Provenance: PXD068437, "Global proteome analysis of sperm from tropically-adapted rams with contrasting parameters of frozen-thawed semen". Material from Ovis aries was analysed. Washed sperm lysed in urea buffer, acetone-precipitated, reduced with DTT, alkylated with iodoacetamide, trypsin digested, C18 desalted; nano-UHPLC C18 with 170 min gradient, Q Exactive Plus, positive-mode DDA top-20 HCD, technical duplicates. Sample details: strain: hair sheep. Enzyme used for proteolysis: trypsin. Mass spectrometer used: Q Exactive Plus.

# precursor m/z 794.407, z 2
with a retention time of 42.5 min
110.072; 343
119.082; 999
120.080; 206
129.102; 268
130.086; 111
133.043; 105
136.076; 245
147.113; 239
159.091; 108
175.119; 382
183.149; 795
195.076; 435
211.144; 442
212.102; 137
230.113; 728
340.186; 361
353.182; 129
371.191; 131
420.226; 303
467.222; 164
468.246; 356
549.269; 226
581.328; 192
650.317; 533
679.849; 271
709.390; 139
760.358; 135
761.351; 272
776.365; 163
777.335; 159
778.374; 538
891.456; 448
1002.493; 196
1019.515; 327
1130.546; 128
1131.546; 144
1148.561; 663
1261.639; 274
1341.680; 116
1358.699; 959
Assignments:
147.113 → y1
420.226 → y3
549.269 → y4
650.317 → y5
778.374 → y6
891.456 → y7
1019.515 → y8
1148.561 → y9
1261.639 → y10
1358.699 → y11
679.849 → y11++
230.113 → b2
129.102 → y1-H2O
130.086 → y1-NH3
760.358 → y6-H2O
761.351 → y6-NH3
1002.493 → y8-NH3
1130.546 → y9-H2O
1131.546 → y9-NH3
1341.680 → y11-NH3
212.102 → b2-H2O
183.149 → int(PL-CO)
211.144 → int(PL)
340.186 → int(PLE)
353.182 → int(LEQ-H2O)
371.191 → int(LEQ)
468.246 → int(QPLE)
581.328 → int(PLEQL)
709.390 → int(PLEQLQ)
133.043 → imm(C(cam))
Matches:
- TQPLEQLQTEC[Carbamidomethyl]LK (99%)
Modified residues: carbamidomethylation on C11
Formula: C67H114N18O24S
Calculated mass: 1586.7974 Da
Intensity explained: 75%
Bonds covered: 10 of 12
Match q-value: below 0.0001
Stretches of unproven order: T1-Q2, C11-L12